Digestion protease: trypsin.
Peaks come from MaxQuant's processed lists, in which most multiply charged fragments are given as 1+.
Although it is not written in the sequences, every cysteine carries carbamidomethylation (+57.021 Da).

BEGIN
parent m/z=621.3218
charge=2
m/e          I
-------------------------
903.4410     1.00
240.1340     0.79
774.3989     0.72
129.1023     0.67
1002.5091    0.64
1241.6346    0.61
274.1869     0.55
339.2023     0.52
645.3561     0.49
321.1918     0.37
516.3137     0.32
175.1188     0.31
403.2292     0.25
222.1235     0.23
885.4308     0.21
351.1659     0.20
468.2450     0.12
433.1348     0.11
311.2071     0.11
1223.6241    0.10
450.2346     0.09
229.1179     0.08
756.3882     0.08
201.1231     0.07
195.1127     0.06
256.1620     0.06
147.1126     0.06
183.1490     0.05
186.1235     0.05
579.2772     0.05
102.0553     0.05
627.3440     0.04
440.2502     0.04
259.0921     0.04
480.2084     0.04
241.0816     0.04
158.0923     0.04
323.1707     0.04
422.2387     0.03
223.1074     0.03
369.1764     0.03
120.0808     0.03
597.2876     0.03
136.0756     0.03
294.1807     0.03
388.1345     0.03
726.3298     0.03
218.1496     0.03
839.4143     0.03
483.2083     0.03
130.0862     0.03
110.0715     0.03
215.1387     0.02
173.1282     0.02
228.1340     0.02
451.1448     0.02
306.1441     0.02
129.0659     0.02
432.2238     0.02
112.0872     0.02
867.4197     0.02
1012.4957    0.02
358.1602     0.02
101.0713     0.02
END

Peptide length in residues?
A total of 10 residues.

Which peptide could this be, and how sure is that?
[Gln->pyro-Glu]-QKVEEEIEVR - confident, 99%

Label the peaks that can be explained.
101.0713 (immonium Q), 102.0553 (immonium E), 112.0872 (immonium R-NH3), 158.0923 (y1-NH3), 175.1188 (y1), 201.1231 (internal-VE-CO), 222.1235 (b2-H2O), 223.1074 (b2-NH3), 229.1179 (internal-VE), 240.1340 (b2), 241.0816 (internal-EE-H2O), 259.0921 (internal-EE), 274.1869 (y2), 311.2071 (a3), 321.1918 (b3-H2O), 339.2023 (b3), 358.1602 (internal-VEE), 388.1345 (internal-EEE), 403.2292 (y3), 440.2502 (a4), 450.2346 (b4-H2O), 468.2450 (b4), 516.3137 (y4), 579.2772 (b5-H2O), 597.2876 (b5), 627.3440 (y5-H2O), 645.3561 (y5), 726.3298 (b6), 756.3882 (y6-H2O), 774.3989 (y6), 839.4143 (b7), 885.4308 (y7-H2O), 903.4410 (y7), 1002.5091 (y8), 1241.6346 (prec)

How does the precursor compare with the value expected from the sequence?
Calculated m/z: 621.3222; error: -0.7 ppm.